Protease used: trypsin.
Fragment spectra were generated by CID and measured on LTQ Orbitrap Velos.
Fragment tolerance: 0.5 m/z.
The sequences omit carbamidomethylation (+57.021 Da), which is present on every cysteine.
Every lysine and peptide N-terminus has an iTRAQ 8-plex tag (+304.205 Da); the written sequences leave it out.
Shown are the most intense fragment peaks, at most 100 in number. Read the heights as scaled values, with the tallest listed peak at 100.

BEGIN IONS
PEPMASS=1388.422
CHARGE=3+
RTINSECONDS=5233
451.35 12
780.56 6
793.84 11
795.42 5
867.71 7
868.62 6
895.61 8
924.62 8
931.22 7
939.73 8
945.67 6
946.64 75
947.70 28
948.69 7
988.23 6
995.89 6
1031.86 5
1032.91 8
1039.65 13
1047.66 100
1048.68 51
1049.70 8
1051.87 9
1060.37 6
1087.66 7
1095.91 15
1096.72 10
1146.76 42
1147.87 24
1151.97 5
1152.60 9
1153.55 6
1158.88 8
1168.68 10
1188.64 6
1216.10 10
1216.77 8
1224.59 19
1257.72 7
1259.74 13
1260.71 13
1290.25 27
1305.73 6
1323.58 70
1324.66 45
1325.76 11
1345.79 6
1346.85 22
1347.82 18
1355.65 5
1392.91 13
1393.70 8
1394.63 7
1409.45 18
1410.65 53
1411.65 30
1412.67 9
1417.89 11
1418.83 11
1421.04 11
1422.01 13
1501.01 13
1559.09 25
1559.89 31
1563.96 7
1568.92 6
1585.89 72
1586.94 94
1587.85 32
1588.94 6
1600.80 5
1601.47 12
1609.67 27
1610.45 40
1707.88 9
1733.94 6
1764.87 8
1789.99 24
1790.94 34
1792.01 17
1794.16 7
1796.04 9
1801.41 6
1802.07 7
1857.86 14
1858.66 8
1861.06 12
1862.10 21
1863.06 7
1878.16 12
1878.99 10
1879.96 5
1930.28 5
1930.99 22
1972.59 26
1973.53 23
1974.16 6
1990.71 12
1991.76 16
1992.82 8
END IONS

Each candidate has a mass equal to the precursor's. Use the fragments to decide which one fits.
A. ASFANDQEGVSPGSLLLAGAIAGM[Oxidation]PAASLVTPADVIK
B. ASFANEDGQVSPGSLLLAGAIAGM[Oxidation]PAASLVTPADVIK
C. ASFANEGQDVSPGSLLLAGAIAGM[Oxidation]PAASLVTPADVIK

Final answer: B, ASFANEDGQVSPGSLLLAGAIAGM[Oxidation]PAASLVTPADVIK. Matched b and y ion counts: 23 for A, 26 for B and 24 for C.

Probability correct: 0.99
Fragment matches:
y1 451.35
b5 795.42
y15^2 895.61
b6 924.62
y16^2 931.22
y6 946.64
y6 13C 947.70
b7 1039.65
y7 1047.66
y7 13C 1048.68
y19^2 1051.87
b20^2 1095.91
y8 1146.76
y8 13C 1147.87
b21^2 1152.60
b23^2 1216.10
b9 1224.59
y9 1259.74
y9 13C 1260.71
b10-18 1305.73
b10 1323.58
b10 13C 1324.66
y10 1346.85
y10 13C 1347.82
b27^2 1409.45
b11 1410.65
b11 13C 1411.65
y11 1417.89
y11 13C 1418.83
y27^2 1421.04
b30^2 1559.09
y13-17 1568.92
y13 1585.89
b31^2 1609.67
b15 1764.87
y15 1789.99
y16 1861.06
y17 1974.16